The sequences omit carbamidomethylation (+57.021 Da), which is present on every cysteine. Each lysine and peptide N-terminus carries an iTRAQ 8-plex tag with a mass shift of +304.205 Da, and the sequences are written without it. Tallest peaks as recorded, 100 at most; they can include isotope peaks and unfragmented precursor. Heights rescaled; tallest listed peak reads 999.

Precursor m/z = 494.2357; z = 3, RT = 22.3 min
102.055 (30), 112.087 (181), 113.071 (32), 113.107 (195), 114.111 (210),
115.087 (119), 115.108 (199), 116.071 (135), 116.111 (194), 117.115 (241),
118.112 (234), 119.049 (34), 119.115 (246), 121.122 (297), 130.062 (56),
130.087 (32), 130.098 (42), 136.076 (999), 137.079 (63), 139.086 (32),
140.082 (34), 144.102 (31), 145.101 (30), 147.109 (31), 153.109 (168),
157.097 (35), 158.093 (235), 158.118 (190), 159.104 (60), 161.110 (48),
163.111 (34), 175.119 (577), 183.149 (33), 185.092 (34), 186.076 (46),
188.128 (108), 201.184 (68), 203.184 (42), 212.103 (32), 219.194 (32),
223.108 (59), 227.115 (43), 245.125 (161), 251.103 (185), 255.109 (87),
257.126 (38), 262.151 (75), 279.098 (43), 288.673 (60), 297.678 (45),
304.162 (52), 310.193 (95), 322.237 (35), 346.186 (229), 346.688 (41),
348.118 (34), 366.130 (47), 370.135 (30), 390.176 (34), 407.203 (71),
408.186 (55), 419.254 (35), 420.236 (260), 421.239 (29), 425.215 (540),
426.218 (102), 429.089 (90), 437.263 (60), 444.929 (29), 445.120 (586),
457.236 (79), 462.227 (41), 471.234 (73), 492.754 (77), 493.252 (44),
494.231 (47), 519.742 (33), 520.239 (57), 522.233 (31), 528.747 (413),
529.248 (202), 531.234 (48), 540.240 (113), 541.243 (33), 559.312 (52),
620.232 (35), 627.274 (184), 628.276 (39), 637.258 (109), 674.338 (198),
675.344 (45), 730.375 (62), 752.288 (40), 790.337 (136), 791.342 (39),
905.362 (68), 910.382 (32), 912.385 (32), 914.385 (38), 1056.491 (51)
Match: DRDYSDYSR
Match probability: 99%
Other candidates: nothing close
Elemental formula: C55[13C]7H93N18[15N]O23; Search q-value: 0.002
Fragment annotation: imm. R-NH3 = 112.087, tag reporter = 113.107, tag reporter = 114.111, tag reporter = 115.108, tag reporter = 116.111, tag reporter = 117.115, tag reporter = 118.112, tag reporter = 119.115, tag reporter = 121.122, imm. Y = 136.076, imm. Y+i = 137.079, y1-NH3 = 158.093, y1 = 175.119, int YS-CO = 223.108, y2-NH3 = 245.125, int YS = 251.103, y2 = 262.151, int DY = 279.098, b2^2 = 288.673, b3^2 = 346.186, b3^2+i = 346.688, int DYS-H2O = 348.118, int DYS = 366.130, y3-H2O = 407.203, y3-NH3 = 408.186, b1 = 420.236, b1+i = 421.239, y3 = 425.215, y3+i = 426.218, b5-H2O^2 = 462.227, b5^2 = 471.234, prec^3 = 494.231, b6-H2O^2 = 519.742, b6-NH3^2 = 520.239, y4-H2O = 522.233, b6^2 = 528.747, b6^2+i = 529.248, y8^2 = 531.234, y4 = 540.240, y4+i = 541.243, b2-NH3 = 559.312, y5 = 627.274, y5+i = 628.276, b3-NH3 = 674.338, b3-NH3+i = 675.344, y6 = 790.337, y6+i = 791.342, y7 = 905.362, b6 = 1056.491

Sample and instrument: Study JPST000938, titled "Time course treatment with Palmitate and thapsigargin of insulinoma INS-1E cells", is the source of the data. The biological source of the sample is Rattus rattus. Sample conditions: material: INS-1E insulinoma cells; strain: INS-1E. Proteolytic enzyme: trypsin. Peptides were fragmented with HCD and the spectra were recorded on LTQ Orbitrap Velos.